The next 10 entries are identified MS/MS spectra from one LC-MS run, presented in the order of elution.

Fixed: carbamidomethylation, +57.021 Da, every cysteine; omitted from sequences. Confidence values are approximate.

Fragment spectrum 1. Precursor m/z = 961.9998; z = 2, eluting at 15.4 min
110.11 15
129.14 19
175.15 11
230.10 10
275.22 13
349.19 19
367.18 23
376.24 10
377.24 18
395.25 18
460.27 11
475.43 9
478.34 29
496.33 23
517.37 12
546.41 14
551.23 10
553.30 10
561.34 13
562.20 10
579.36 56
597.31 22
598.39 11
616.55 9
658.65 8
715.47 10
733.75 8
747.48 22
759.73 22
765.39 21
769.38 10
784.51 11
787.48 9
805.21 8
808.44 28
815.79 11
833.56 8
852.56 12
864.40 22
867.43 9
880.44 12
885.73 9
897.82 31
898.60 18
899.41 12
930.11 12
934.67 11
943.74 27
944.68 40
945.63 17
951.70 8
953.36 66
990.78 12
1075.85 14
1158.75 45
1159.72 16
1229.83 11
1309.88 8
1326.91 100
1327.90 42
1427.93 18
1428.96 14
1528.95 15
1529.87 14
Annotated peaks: 110.11 (Imm-H); 129.14 (y1-H2O); 275.22 (y2); 367.18 (a4); 376.24 (y3); 377.24 (b4-H2O); 395.25 (b4); 475.43 (y4); 478.34 (b5-H2O); 496.33 (b5); 546.41 (y5); 579.36 (b6-H2O); 597.31 (b6); 598.39 (b6 isotope); 747.48 (b8-H2O); 765.39 (b8); 833.56 (y17++); 897.82 (y19++); 953.36 (precursor-H2O++); 990.78 (y10); 1158.75 (y12); 1159.72 (y12 isotope); 1229.83 (y13); 1309.88 (y14-NH3); 1326.91 (y14); 1327.90 (y14 isotope); 1427.93 (y15); 1428.96 (y15 isotope); 1528.95 (y16)
Candidates, best first:
* EAGHTTPAPAGSATQAVTKK 0.99
Elemental formula: C81H135N25O29
Explained intensity: 60%
From protein: Transmembrane protein (TGME49_311230, A0A125YPQ0)

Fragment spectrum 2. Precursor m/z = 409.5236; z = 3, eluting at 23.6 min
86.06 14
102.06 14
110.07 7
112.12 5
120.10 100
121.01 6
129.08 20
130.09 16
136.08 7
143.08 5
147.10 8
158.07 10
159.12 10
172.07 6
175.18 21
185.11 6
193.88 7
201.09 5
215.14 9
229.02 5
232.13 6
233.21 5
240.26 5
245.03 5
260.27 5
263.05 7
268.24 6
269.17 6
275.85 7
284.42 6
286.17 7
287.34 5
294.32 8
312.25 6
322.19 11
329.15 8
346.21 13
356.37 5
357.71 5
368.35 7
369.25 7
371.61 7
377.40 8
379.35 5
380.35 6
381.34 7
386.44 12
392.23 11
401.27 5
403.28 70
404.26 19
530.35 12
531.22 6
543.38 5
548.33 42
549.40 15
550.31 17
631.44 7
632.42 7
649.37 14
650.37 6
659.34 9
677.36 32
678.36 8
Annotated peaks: 102.06 (a1); 120.10 (Imm-F); 158.07 (y1-NH3); 175.18 (y1); 215.14 (y2-NH3); 232.13 (y2); 268.24 (b2-H2O); 269.17 (b2-NH3); 275.85 (y5++); 286.17 (b2); 346.21 (y3); 403.28 (y4); 404.26 (y4 isotope); 530.35 (b4-H2O); 548.33 (b4); 550.31 (y5); 659.34 (b5-H2O); 677.36 (b5); 678.36 (b5 isotope)
Candidates, best first:
* ERFDEFGNGR 0.99
Elemental formula: C52H75N17O18
Explained intensity: 54%
From protein: Doublecortin domain-containing protein (TGME49_256030, A0A125YHL5)

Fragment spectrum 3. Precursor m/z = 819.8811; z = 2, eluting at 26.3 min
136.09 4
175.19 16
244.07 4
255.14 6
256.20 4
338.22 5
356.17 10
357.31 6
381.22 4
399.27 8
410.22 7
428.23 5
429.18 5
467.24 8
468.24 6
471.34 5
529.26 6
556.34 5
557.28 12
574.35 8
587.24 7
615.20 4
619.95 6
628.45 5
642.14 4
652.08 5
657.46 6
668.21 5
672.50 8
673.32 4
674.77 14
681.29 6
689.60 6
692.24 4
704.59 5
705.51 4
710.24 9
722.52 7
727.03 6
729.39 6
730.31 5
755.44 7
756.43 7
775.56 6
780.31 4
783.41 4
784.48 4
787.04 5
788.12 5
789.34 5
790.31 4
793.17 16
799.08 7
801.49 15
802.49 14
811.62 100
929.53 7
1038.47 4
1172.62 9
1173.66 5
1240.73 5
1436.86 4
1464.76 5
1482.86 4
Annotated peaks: 136.09 (Imm-Y); 175.19 (y1); 356.17 (b6-H2O++); 381.22 (b3-H2O); 399.27 (b3); 467.24 (y3); 692.24 (y5-H2O); 710.24 (y5); 729.39 (b6); 783.41 (b7-NH3); 929.53 (b8); 1038.47 (y8); 1172.62 (b10); 1173.66 (b10 isotope)
Candidates, best first:
* RLEAMQAENEYER 0.99
Elemental formula: C67H107N21O25S
Explained intensity: 19%
From protein: Transmembrane protein (TGME49_238100, A0A125YUL0)

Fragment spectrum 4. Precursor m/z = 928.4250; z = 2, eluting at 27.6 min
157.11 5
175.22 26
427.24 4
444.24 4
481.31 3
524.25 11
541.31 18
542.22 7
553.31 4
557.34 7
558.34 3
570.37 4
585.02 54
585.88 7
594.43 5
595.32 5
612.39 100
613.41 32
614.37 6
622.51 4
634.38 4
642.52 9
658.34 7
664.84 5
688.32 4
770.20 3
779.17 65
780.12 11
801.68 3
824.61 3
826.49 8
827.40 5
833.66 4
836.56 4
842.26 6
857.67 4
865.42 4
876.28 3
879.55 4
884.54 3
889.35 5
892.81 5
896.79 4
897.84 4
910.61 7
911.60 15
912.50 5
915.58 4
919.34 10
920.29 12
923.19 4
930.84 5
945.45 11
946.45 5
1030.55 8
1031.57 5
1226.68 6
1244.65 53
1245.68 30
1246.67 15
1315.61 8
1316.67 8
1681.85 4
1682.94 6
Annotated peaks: 175.22 (y1); 524.25 (y5-NH3); 541.31 (y5); 542.22 (y5 isotope); 585.02 (y11++); 594.43 (y6-H2O); 595.32 (y6-NH3); 612.39 (y6); 613.41 (y6 isotope); 642.52 (y12++); 658.34 (b13++); 688.32 (b7); 779.17 (y15++); 826.49 (y8); 827.40 (y8 isotope); 836.56 (y16++); 915.58 (b9); 919.34 (precursor-H2O++); 920.29 (precursor-NH3++); 1030.55 (b10); 1031.57 (b10 isotope); 1226.68 (b12-H2O); 1244.65 (b12); 1245.68 (b12 isotope); 1315.61 (b13); 1316.67 (b13 isotope); 1681.85 (b17)
Candidates, best first:
* ALDGSEDARDVDAPPGDR 0.99
Elemental formula: C74H118N24O32
Explained intensity: 72%
From protein: Apicomplexan specific, related protein (TGME49_219500, S8FZF3)

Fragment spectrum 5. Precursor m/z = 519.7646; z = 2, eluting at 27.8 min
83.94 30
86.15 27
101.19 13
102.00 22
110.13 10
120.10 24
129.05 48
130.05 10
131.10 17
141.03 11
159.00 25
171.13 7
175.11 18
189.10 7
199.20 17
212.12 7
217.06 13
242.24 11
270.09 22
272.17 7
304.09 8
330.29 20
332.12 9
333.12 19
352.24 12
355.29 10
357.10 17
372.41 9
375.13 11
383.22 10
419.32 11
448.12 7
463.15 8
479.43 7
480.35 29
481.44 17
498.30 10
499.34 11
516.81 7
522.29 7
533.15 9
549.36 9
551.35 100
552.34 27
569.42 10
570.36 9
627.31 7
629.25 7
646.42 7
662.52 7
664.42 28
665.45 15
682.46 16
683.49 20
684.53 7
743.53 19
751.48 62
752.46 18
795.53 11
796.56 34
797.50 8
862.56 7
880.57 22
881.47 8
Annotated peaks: 86.15 (Imm-L/I); 120.10 (Imm-F); 131.10 (a2); 141.03 (b2-H2O); 159.00 (b2); 175.11 (y1); 270.09 (b3-H2O); 333.12 (y3); 357.10 (b4-H2O); 375.13 (b4); 463.15 (y4-NH3); 480.35 (y4); 551.35 (y5); 552.34 (y5 isotope); 646.42 (y6-H2O); 664.42 (y6); 665.45 (y6 isotope); 751.48 (y7); 752.46 (y7 isotope); 862.56 (y8-H2O); 880.57 (y8); 881.47 (y8 isotope)
Candidates, best first:
* ASESIAFASR 0.99
Elemental formula: C44H71N13O16
Explained intensity: 50%
From protein: Uncharacterized protein (TGME49_272000, S8GJ76)

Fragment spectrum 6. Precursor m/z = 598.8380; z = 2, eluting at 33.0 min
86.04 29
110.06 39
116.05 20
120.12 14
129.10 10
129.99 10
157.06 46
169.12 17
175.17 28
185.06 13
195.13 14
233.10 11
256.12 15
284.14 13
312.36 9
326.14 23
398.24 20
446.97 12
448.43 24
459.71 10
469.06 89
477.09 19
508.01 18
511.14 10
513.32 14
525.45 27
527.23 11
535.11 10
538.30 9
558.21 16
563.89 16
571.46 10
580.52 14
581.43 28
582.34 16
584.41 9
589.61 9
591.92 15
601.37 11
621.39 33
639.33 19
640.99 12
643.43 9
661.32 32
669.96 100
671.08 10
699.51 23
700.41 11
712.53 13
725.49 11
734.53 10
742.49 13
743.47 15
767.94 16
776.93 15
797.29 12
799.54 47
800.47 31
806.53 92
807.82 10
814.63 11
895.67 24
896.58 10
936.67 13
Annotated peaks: 86.04 (Imm-L/I); 110.06 (Imm-H); 157.06 (y1-H2O); 175.17 (y1); 233.10 (a2); 312.36 (y2); 398.24 (b3); 469.06 (y8++); 525.45 (y9++); 558.21 (y4); 621.39 (b6-H2O); 639.33 (b6); 742.49 (y6); 799.54 (y7); 936.67 (y8)
Candidates, best first:
* FLHGAIFVHR 0.99
Elemental formula: C58H85N17O11
Explained intensity: 33%
From protein: Ubiquitin-like domain-containing protein (TGME49_278780, S8ESJ2)

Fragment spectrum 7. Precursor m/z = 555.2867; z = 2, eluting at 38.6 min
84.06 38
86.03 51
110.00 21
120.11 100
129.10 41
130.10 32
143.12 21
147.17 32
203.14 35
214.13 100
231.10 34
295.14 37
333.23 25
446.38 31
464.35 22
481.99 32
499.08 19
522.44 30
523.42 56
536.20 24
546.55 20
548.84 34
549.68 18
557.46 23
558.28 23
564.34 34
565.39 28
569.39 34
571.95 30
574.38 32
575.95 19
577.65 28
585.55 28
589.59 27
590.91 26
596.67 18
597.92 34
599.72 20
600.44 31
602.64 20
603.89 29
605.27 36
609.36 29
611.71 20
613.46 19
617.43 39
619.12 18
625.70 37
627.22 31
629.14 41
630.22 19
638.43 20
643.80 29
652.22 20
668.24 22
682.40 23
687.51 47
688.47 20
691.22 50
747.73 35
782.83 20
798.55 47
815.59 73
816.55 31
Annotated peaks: 86.03 (Imm-L/I); 129.10 (y1-H2O); 147.17 (y1); 295.14 (b2); 333.23 (y3); 446.38 (y4); 481.99 (y8++); 536.20 (b4); 546.55 (precursor-H2O++); 557.46 (y5-NH3); 574.38 (y5); 687.51 (y6); 688.47 (y6 isotope); 815.59 (y7); 816.55 (y7 isotope)
Candidates, best first:
* FM[+15.9949]QLQLGEK 0.99
Elemental formula: C49H80N12O15S
Explained intensity: 25%
From protein: Myosin E (TGME49_239560, A0A125YIV9)

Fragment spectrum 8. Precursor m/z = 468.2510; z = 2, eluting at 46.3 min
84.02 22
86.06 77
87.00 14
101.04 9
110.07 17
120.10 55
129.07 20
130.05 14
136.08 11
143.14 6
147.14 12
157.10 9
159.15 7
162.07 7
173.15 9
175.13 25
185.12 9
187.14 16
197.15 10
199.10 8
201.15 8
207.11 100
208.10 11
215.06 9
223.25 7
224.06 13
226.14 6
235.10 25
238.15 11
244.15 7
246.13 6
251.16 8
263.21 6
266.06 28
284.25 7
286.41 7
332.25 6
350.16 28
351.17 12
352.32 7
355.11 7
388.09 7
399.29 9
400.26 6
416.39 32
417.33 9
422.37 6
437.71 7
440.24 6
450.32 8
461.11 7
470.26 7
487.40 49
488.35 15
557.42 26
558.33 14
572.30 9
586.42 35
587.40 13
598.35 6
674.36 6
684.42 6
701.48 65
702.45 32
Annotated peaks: 86.06 (Imm-L/I); 120.10 (Imm-F); 157.10 (y1-H2O); 175.13 (y1); 207.11 (a2); 235.10 (b2); 244.15 (y5++); 332.25 (b3-H2O); 350.16 (b3); 399.29 (y4-NH3); 416.39 (y4); 417.33 (y4 isotope); 470.26 (y5-NH3); 487.40 (y5); 488.35 (y5 isotope); 586.42 (y6); 587.40 (y6 isotope); 684.42 (y7-NH3); 701.48 (y7); 702.45 (y7 isotope)
Candidates, best first:
* SFDVAGAIR 0.99
Elemental formula: C41H66N12O13
Explained intensity: 57%
From protein: DNA-directed RNA polymerase subunit beta (TGME49_258210, A0A125YPG6)

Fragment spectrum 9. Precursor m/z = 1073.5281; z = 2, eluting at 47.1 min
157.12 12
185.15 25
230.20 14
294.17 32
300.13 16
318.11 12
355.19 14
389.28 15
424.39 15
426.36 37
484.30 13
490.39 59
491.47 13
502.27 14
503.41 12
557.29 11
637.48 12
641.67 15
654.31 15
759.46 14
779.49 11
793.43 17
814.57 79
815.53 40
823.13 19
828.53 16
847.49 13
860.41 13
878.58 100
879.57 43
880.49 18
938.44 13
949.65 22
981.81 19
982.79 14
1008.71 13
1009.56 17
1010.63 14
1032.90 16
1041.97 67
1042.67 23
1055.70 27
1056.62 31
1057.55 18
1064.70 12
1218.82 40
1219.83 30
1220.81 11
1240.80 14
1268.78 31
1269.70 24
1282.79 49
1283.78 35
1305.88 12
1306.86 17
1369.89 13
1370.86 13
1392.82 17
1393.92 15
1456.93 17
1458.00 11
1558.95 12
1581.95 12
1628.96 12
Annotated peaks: 157.12 (a2); 185.15 (b2); 294.17 (y2); 484.30 (b5-H2O); 490.39 (y4); 491.47 (y4 isotope); 502.27 (b5); 637.48 (y5); 759.46 (b8-H2O); 779.49 (y15++); 823.13 (y16++); 847.49 (b9-NH3); 878.58 (y8); 879.57 (y8 isotope); 981.81 (y19++); 1055.70 (y10-NH3); 1056.62 (b11-H2O); 1057.55 (b11-H2O isotope); 1064.70 (precursor-H2O++); 1268.78 (b13); 1269.70 (b13 isotope); 1282.79 (y12); 1283.78 (y12 isotope); 1369.89 (y13); 1370.86 (y13 isotope); 1456.93 (y14); 1458.00 (y14 isotope)
Candidates, best first:
* LASTESTSSPLGHPGSFPVM[+15.9949]K 0.99
Elemental formula: C93H148N24O32S
Explained intensity: 48%
From protein: Uncharacterized protein (TGME49_252990, S8F7M6)

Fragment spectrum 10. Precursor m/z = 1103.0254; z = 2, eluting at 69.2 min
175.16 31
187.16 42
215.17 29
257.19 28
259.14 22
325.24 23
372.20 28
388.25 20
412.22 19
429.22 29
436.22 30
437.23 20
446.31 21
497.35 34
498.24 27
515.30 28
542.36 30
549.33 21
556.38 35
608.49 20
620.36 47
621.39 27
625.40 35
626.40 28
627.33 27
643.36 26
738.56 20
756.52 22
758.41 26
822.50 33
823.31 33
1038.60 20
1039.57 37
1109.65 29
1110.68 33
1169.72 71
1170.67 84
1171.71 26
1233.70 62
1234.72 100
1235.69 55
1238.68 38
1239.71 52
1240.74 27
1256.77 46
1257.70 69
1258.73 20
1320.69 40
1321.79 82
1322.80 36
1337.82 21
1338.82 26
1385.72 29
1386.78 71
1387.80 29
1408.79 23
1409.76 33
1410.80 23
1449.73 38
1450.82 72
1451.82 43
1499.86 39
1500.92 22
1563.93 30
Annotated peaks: 175.16 (y1); 187.16 (a2); 215.17 (b2); 436.22 (y3); 497.35 (b5-H2O); 515.30 (b5); 549.33 (y4); 608.49 (y11-H2O++); 620.36 (y5); 625.40 (b6-H2O); 643.36 (b6); 738.56 (b7-H2O); 756.52 (b7); 822.50 (y7); 1233.70 (y11); 1320.69 (y12); 1449.73 (y13)
Candidates, best first:
* TIGDQQIESPNSLSDALM[+15.9949]NR 0.99
Elemental formula: C89H149N27O36S
Explained intensity: 24%
From protein: Myosin E (TGME49_239560, A0A125YIV9)

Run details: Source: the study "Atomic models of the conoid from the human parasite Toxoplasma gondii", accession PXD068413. Organism of origin: Toxoplasma gondii. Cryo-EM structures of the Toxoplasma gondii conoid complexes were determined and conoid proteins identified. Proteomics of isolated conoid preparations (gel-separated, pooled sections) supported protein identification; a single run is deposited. Cleavage enzyme: trypsin. Instrument of acquisition: Orbitrap Eclipse. Fragment tolerance: 0.5 m/z.